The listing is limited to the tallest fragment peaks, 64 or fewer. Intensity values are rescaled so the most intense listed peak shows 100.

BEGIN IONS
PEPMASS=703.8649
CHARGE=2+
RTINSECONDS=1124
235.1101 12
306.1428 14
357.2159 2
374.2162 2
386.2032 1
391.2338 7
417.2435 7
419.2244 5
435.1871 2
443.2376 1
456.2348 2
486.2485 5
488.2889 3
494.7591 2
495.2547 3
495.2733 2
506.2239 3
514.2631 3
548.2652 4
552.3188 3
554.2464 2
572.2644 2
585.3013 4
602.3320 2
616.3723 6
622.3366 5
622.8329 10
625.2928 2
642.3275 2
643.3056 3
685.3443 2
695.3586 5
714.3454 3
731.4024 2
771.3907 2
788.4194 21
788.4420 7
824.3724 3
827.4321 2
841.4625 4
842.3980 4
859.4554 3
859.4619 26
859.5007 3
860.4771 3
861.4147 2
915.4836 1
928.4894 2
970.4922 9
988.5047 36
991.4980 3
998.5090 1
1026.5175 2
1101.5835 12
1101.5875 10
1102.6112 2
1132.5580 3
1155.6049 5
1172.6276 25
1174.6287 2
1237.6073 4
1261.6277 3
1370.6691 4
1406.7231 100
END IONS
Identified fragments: 417.24 y4 | 488.29 y5 +A | 616.37 y6 +K | 731.40 y7 +D | 788.42 y8 +G | 859.46 y9 +A | 988.50 y10 +E | 494.76 y10 2+ | 1101.59 y11 +I | 1172.63 y12 +A | 622.34 y13 2+ +A | 235.11 b2 +YA | 306.14 b3 +A | 419.22 b4 +I | 548.27 b5 +E | 1132.56 b12 | 771.39 y8-NH3 | 386.20 y8-NH3 2+ | 841.46 y9-H2O | 970.49 y10-H2O | 486.25 y10-NH3 2+ | 1155.60 y12-NH3 | 391.23 a4 | 695.36 precursor-NH3 2+ | 1406.72 precursor
Matches: {"YAAIEAGDKAAAQK": "99%"}
PTMs: none; Molecular formula: C61H99N17O21; Calculated mass: 1405.7201 Da; Mass error: -3.5 ppm; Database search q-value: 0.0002; Protein match: Small ribosomal subunit protein bS20 (rpsT, P0A7U9); Protein positions: 36-49; Specificity: one end was not made by the enzyme

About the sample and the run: Species listed for the study: Saccharomyces cerevisiae and Escherichia coli str. K-12 substr. W3110. Sample details: extract: newly synthesised protein eluate (amino acid-blocked streptavidin beads). Proteolytic enzyme: trypsin. Data acquired on Bruker Daltonics timsTOF series.